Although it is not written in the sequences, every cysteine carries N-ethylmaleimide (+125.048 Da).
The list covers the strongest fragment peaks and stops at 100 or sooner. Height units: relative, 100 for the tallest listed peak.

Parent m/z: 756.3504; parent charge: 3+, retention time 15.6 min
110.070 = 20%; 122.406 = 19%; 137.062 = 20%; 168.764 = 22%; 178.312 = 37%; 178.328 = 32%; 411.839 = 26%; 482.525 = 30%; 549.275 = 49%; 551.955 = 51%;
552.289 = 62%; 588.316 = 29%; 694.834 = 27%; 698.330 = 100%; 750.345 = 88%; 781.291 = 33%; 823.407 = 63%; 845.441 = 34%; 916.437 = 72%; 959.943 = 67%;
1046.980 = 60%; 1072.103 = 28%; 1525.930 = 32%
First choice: SSSSSADTRPGHHDGSLAPTGSR (fairly confident)
Molecular formula: C89H143N33O37 | Precursor mass error: -1.3 ppm | Explained intensity: 61% | Source protein: Autophagy-related protein 9 (FGENESH: predicted gene_15.238, A0A0K3CUX3) | Location: 37-59 | Precursor neutral mass: 2266.029 Da | Order not shown by the fragments: A6-D7, T8-R9, P10-H12, H13-D14, G15-L17, A18-S22
Labelled peaks: y21(3+) (698.33) | prec-18(3+) (750.35) | y18(2+) (916.44) | y19(2+) (959.94) | y16(2+) (823.41) | b22(2+) (1046.98) | y11(2+) (549.28) | y9 (845.44) | y6 (588.32) | y14(2+) (694.83) | imm H (110.07)

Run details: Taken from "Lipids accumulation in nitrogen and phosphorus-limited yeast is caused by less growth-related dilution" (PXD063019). The study covers Yarrowia lipolytica and Rhodotorula toruloides. Conditions of this sample: strain: IFO0880; material: cells; method: label-free data-dependent acquisition, Orbitrap Fusion Lumos. The digesting enzyme was trypsin. How were the ions fragmented? By HCD.